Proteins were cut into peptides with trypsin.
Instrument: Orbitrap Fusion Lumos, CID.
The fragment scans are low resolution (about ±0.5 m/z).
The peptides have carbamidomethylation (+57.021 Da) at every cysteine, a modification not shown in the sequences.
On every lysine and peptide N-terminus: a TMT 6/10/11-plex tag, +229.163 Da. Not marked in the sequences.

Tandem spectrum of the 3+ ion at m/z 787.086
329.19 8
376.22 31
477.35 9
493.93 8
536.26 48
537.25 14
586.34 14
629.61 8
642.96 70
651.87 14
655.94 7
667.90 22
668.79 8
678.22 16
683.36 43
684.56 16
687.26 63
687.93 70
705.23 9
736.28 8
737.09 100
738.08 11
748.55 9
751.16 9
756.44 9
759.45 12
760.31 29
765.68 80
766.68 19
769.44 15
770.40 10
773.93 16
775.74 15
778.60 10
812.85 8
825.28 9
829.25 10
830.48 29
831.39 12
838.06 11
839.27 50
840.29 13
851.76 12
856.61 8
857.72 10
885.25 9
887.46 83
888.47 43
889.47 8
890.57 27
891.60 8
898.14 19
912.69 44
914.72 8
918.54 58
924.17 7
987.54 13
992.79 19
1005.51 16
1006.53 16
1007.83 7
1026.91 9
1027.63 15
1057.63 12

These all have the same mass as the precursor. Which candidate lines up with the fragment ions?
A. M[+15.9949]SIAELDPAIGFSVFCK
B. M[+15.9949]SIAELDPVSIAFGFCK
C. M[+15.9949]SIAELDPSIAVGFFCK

Final answer: C, M[+15.9949]SIAELDPSIAVGFFCK. Looking at matched b and y ions, we get 10 for A, 10 for B and 12 for C.

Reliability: high, 99%
Fragment annotation: 737.09 (b12++) | 887.46 (y5) | 765.68 (b13++) | 642.96 (b10-H2O++) | 687.26 (b11++) | 839.27 (b14++) | 536.26 (y2) | 912.69 (b15++) | 888.47 (y5 iso1) | 683.36 (y3) | 376.22 (y1) | 830.48 (y4) | 890.57 (b6) | 1005.51 (b7) | 684.56 (y3 iso1) | 651.87 (b10++) | 537.25 (y2 iso1) | 987.54 (b7-H2O) | 831.39 (y4 iso1) | 1057.63 (y7) | 756.44 (b13-H2O++) | 493.93 (y6++) | 629.61 (y9++) | 891.60 (b6 iso1) | 856.61 (y13++)